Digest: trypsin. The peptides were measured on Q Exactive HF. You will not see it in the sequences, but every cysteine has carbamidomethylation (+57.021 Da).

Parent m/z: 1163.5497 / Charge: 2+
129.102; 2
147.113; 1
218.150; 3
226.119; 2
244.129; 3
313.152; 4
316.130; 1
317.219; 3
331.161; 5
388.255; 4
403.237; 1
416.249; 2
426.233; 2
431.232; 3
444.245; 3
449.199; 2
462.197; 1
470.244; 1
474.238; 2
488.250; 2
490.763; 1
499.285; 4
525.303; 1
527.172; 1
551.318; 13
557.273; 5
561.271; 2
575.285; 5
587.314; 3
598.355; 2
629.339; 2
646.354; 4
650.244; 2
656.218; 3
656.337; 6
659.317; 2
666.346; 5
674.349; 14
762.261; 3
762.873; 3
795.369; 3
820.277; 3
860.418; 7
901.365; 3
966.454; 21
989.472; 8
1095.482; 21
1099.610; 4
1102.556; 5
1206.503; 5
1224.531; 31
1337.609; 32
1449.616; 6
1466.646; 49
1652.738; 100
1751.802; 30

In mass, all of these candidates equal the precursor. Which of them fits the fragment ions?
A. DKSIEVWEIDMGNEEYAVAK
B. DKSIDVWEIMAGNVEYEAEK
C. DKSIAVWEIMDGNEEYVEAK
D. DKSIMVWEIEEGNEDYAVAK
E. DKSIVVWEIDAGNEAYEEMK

Candidate D.

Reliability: 99%
Marked peaks: y14+ at 1652.74, y13+ at 1466.65, y12+ at 1337.61, y11+ at 1224.53, y15+ at 1751.80, y9+ at 966.45, y10+ at 1095.48, b6+ at 674.35, y5+ at 551.32, b8+ at 989.47, b6-H2O+ at 656.34, b9+ at 1102.56, b3+ at 331.16, y6+ at 666.35, b5-H2O+ at 557.27, b5+ at 575.29, a6+ at 646.35, b3-H2O+ at 313.15, y4+ at 388.26, b4+ at 444.25, y2+ at 218.15, SIMV internal at 431.23, y3+ at 317.22, b2+ at 244.13, a4+ at 416.25, b4-H2O+ at 426.23, DYAV internal at 449.20, y1-H2O+ at 129.10, b2-H2O+ at 226.12, WE internal at 316.13, y1+ at 147.11